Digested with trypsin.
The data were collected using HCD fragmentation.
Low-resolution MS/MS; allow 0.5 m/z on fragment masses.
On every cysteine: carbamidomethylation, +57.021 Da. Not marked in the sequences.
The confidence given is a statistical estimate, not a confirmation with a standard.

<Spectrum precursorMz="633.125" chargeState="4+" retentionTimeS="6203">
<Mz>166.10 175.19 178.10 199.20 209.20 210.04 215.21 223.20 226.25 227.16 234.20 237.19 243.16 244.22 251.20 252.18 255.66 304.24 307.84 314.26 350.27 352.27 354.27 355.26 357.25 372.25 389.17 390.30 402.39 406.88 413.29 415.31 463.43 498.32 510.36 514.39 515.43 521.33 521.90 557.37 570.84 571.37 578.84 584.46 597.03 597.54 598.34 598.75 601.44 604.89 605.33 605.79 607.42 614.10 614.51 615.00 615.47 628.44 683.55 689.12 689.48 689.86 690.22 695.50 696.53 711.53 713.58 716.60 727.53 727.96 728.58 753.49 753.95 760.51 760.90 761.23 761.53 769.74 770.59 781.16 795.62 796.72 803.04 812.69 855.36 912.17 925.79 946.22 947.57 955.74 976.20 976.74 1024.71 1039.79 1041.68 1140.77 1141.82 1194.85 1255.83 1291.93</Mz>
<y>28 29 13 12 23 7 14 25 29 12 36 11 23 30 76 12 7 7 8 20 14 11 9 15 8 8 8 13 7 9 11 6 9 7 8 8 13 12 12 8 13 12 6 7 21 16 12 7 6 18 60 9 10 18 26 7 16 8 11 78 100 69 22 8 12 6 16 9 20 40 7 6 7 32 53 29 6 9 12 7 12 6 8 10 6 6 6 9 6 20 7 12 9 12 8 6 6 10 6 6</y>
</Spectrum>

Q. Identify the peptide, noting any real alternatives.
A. LHVDPENFRLLGNVLVVVLARR
ID confidence: 0.99

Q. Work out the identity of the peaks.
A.
175.19 y(1)+
402.39 y(3)+
515.43 y(4)+
614.51 y(5)+
307.84 y(5)++
713.58 y(6)+
357.25 y(6)++
812.69 y(7)+
406.88 y(7)++
925.79 y(8)+
463.43 y(8)++
1024.71 y(9)+
711.53 y(13)++
689.48 y(18)+++
760.90 y(20)+++
251.20 b(2)+
350.27 b(3)+
753.49 b(13)++
803.04 b(14)++
314.26 y(2)-NH3+
498.32 y(4)-NH3+
695.50 y(6)-H2O+
795.62 y(7)-NH3+
223.20 a(2)+
696.53 b(12)++ or y(6)-NH3+
796.72 y(7)-NH3+ 13C